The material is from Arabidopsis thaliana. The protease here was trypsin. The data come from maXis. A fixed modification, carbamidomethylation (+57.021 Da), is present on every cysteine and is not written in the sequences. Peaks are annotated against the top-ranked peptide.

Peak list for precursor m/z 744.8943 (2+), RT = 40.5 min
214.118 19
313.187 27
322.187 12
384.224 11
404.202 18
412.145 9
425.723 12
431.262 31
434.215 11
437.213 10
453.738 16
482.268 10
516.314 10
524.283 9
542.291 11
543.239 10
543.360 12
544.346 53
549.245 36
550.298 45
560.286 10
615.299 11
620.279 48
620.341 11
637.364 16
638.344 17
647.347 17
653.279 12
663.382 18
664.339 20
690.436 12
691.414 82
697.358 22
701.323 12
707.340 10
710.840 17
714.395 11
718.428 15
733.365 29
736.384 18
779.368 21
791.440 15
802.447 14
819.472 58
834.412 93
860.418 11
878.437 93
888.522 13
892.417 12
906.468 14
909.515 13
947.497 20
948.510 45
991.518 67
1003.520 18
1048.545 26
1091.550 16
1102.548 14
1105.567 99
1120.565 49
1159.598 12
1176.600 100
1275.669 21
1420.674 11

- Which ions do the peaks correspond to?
  214.118 = b2 | 313.187 = b3 | 384.224 = b4 | 434.215 = y3 | 524.283 = b6-H2O | 542.291 = b6 | 549.245 = y4 | 620.279 = y5 | 637.364 = b7-H2O | 638.344 = y12++ | 733.365 = y6 | 736.384 = p-NH3++ | 834.412 = y7 | 947.497 = y8 | 1048.545 = y9 | 1105.567 = y10 | 1176.600 = y11 | 1275.669 = y12

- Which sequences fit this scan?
  VNVAGTLTLADVCR
Match probability: 99%

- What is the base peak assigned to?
  That's y11 at m/z 1176.600, in other words the last 11 residues (AGTLTLADVCR), charge 1+.

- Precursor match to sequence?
  Expected m/z 744.8956; deviation -1.7 ppm.

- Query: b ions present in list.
  b2, b3, b4 and b6.

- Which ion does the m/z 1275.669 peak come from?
  Peak at m/z 1275.669, assigned y12: the last 12 residues (VAGTLTLADVCR), charge 1+.